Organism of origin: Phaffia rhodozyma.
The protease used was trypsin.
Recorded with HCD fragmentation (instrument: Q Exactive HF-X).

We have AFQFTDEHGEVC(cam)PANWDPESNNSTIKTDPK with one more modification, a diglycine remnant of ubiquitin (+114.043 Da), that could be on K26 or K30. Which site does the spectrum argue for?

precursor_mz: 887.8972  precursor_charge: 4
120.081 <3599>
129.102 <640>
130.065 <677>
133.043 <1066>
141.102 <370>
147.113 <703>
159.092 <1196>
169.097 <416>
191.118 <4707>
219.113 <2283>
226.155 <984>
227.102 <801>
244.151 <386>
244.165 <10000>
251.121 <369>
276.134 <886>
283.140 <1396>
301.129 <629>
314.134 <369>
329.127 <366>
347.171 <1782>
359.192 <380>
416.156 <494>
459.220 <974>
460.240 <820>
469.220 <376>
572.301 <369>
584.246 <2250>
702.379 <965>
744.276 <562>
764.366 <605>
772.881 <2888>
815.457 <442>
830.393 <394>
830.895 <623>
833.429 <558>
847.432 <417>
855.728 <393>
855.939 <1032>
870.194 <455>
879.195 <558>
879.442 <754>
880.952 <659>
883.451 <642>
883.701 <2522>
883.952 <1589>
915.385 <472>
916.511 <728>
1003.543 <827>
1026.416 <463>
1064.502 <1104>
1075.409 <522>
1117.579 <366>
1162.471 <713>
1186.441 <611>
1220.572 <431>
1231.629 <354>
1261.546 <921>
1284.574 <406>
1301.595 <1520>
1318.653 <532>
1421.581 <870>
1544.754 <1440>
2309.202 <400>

Take y1 at 147.113, y2 at 244.165 and y4 at 460.240: this evidence fits K26 and not K30. Modification site K26, peptide AFQFTDEHGEVC(cam)PANWDPESNNSTIK(gg)TDPK.

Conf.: high, 99%
Matched peaks: 147.113 = y1, 244.165 = y2, 359.192 = y3, 460.240 = y4, 702.379 = y5, 815.457 = y6, 916.511 = y7, 1003.543 = y8, 1117.579 = y9, 1231.629 = y10, 1318.653 = y11, 1544.754 = y13, 772.881 = y13^2, 830.393 = y14^2, 1064.502 = y18^2, 219.113 = b2, 347.171 = b3, 1162.471 = b10, 1261.546 = b11, 1421.581 = b12, 129.102 = y1-18, 226.155 = y2-18, 764.366 = y13-17^2, 191.118 = a2, 141.102 = int PA-28, 169.097 = int PA, 227.102 = int PE, 276.134 = int FQ, 283.140 = int PAN, 301.129 = int NW, 314.134 = int PES, 329.127 = int C(cam)PA, 416.156 = int NWD, 459.220 = int K(gg)TD, 469.220 = int PANW, 572.301 = int IK(gg)TD, 584.246 = int PANWD, 120.081 = Imm-F, 133.043 = Imm-C(cam), 159.092 = Imm-W, 830.895 = y14^2 iso1